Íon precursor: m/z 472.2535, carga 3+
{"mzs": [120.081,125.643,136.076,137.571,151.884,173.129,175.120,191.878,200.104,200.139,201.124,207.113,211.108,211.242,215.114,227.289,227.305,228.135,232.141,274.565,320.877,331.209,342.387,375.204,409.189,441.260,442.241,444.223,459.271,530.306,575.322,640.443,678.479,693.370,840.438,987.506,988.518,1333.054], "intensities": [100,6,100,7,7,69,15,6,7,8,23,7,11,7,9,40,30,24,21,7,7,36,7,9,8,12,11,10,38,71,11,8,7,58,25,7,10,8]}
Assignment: SLLNFFYAQVGR
ID confidence: 99%
Mods: none
Precursor mass error: -1.3 ppm
Backbone bonds with an ion: 9 of 11
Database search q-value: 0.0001
Fragment ions: y1 175.120, y2 232.141, y3 331.209, y4 459.271, y5 530.306, y6 693.370, y7 840.438, y8 987.506, b2 201.124, b5 575.322, y2-NH3 215.114, y4-H2O 441.260, y4-NH3 442.241, a2 173.129, internal AQ 200.104, internal LN-CO 200.139, internal LN 228.135, internal LNF 375.204, internal NFF 409.189, imm. F 120.081, imm. Y 136.076

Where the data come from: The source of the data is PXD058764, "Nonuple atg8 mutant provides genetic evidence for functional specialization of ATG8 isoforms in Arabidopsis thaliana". This sample is of Arabidopsis thaliana origin. Recorded for this sample: strain: Col-0; material: seedlings, 7-day-old; extract: streptavidin pull-down of biotinylated proteins, on-bead trypsin digest. Enzymatic digestion was performed using trypsin. Peptides were fragmented with HCD and the spectra were recorded on Orbitrap Exploris 480.